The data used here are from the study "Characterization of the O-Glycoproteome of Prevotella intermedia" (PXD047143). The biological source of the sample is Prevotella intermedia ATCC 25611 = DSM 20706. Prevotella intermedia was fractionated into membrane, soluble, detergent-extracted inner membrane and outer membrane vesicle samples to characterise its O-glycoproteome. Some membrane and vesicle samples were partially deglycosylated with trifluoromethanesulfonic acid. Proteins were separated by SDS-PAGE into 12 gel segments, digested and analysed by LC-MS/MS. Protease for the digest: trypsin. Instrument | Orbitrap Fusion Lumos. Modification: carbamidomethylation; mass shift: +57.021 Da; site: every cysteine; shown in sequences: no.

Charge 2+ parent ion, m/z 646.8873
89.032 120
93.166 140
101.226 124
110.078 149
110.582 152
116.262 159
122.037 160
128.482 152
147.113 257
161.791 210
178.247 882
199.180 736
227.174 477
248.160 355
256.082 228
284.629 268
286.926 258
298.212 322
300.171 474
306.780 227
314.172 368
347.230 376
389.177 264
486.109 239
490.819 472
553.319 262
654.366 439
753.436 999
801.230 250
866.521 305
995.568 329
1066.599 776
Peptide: ILAEIVTLGHAR
Confidence in the match: 65%
Alternative assignments: ILAEIVTIGHAR (35%)
I/L variants: identical fragment masses.
Labelled peaks for the first candidate: a2 (199.18), b2 (227.17), b3 (298.21), internal-LAE (314.17), y5 (553.32), y6 (654.37), y7 (753.44), y8 (866.52), y9 (995.57), y10 (1066.60)